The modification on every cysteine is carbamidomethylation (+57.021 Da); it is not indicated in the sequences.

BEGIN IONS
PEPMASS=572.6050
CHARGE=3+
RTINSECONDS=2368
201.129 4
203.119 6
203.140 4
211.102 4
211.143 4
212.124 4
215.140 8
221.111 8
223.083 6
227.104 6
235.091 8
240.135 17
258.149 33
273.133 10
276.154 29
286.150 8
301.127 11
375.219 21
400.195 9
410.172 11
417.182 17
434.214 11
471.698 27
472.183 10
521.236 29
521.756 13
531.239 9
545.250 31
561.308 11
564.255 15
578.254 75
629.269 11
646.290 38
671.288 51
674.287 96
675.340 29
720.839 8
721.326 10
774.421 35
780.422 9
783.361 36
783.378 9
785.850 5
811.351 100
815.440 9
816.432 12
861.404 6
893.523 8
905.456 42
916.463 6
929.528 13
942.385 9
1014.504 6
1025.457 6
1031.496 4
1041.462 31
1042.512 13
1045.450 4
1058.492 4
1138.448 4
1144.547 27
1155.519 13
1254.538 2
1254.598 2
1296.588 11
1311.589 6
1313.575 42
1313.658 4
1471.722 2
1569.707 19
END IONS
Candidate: RMEQEHMVNWVEK
Assignment confidence: confident
Monoisotopic mass: 1714.7919 Da
Mass error: +0.7 ppm
Explained intensity: 66%
Backbone bonds with an ion: 9 of 12
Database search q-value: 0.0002
Annotation:
b(6) 811.351
b(5) 674.287
b(9)^2 578.254
b(10)^2 671.288
y(7) 905.456
a(6) 783.361
y(6) 774.421
y(2)-H2O 258.149
b(8) 1041.462
b(4) 545.250
y(2) 276.154
y(5) 675.340
b(8)^2 521.236
b(7)^2 471.698
y(3) 375.219
b(12) 1569.707
y(8)^2 521.756
y(8) 1042.512
b(9) 1155.519
y(4) 561.308
int. NW 301.127
b(4)^2 273.133
int. VNW 400.195
int. MVNW 531.239
b(7) 942.385
b(11)^2 720.839

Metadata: The material is from Oncorhynchus mykiss. Recorded for this sample: material: posterior intestinal mucosa; treatment: Yersinia ruckeri biotype 2 (A7959-11) bath exposure; time: 3 days post exposure; extract: FASP tryptic digest. For digestion, trypsin was used. Instrument: TripleTOF 5600.